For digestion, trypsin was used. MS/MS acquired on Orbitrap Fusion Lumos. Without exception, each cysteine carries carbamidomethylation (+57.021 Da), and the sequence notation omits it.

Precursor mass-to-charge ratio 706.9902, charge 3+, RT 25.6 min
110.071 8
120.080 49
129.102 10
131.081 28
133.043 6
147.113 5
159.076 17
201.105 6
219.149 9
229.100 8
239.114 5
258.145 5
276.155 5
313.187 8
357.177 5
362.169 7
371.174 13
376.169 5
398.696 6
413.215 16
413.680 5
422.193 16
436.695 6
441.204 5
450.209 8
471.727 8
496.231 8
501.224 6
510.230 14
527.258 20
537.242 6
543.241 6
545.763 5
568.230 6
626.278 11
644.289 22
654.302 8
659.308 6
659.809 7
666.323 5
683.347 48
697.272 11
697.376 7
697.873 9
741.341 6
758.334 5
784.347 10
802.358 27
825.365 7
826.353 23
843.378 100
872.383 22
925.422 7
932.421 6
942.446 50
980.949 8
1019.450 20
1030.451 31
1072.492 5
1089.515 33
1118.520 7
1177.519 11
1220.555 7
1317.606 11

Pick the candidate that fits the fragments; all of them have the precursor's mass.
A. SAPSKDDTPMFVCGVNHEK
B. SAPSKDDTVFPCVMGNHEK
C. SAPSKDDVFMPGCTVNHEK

It's A: SAPSKDDTPMFVCGVNHEK. Matches among the b and y ions: 20 for A, 10 for B and 7 for C.

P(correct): 0.99
Identified fragments: y1 147.113 | y2 276.155 | y3 413.215 | y4 527.258 | y6 683.347 | y7 843.378 | y7++ 422.193 | y8 942.446 | y8++ 471.727 | y9 1089.515 | y10 1220.555 | y11 1317.606 | y11++ 659.308 | y16++ 932.421 | y17++ 980.949 | y17+++ 654.302 | b2 159.076 | b8 802.358 | b9++ 450.209 | b10 1030.451 | b11 1177.519 | y1-H2O 129.102 | y2-H2O 258.145 | y4-NH3 510.230 | y6-NH3 666.323 | y7-H2O 825.365 | y7-NH3 826.353 | y7-NH3++ 413.680 | y8-NH3 925.422 | y9-NH3 1072.492 | y13-H2O++ 758.334 | b8-H2O 784.347 | b9-H2O++ 441.204 | a2 131.081 | int PM-CO 201.105 | int PM 229.100 | int PSK 313.187 | int PMF 376.169 | int PSKDD 543.241 | int PSKDDT 644.289 | imm H 110.071 | imm F 120.080 | imm C(cam) 133.043 | y11++ isotope 659.809